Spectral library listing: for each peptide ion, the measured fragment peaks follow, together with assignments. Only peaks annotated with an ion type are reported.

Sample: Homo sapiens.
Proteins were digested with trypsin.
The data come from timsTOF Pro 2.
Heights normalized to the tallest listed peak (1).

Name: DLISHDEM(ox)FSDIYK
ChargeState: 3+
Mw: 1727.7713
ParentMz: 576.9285
peaks:
  - [310.174, 0.057, "y_2"]
  - [423.262, 0.090, "y_3"]
  - [453.204, 0.035, "internal-ISHD"]
  - [538.287, 0.052, "y_4"]
  - [582.252, 0.096, "y_9(2+)"]
  - [625.318, 0.231, "y_5"]
  - [681.308, 0.065, "b_6"]
  - [772.382, 0.160, "y_6"]
  - [810.359, 0.119, "b_7"]
  - [919.414, 0.042, "y_7"]
  - [957.384, 0.078, "b_8"]
  - [1048.470, 0.069, "y_8"]
  - [1099.491, 0.066, "y_9-64"]
  - [1163.486, 0.120, "y_9"]
  - [1191.500, 0.041, "b_10"]
  - [1236.541, 0.118, "y_10-64"]
  - [1282.540, 0.043, "y_10-18"]
  - [1300.551, 0.390, "y_10"]
  - [1323.582, 0.221, "y_11-64"]
  - [1369.560, 0.095, "y_11-18"]
  - [1387.579, 0.824, "y_11"]
  - [1436.665, 0.306, "y_12-64"]
  - [1482.637, 0.110, "y_12-18"]
  - [1500.660, 1.000, "y_12"]
Confidence in the match: 99%

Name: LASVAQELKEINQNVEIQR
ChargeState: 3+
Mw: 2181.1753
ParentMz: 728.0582
peaks:
  - [545.303, 0.173, "y_4"]
  - [758.407, 0.097, "y_6"]
  - [806.931, 0.123, "y_13(2+)"]
  - [862.459, 0.075, "y_14-17(2+)"]
  - [886.470, 0.318, "y_7"]
  - [906.475, 0.470, "y_15(2+)"]
  - [983.478, 0.084, "y_8-17"]
  - [1069.592, 0.093, "b_10"]
  - [1113.610, 0.113, "y_9"]
  - [1483.817, 0.090, "y_12"]
  - [1793.967, 0.101, "y_15-18"]
  - [1794.970, 0.197, "y_15-18 M+1"]
  - [1911.014, 0.082, "y_16"]
  - [1981.019, 0.169, "y_17-17"]
  - [1998.055, 1.000, "y_17"]
Confidence in the match: 99%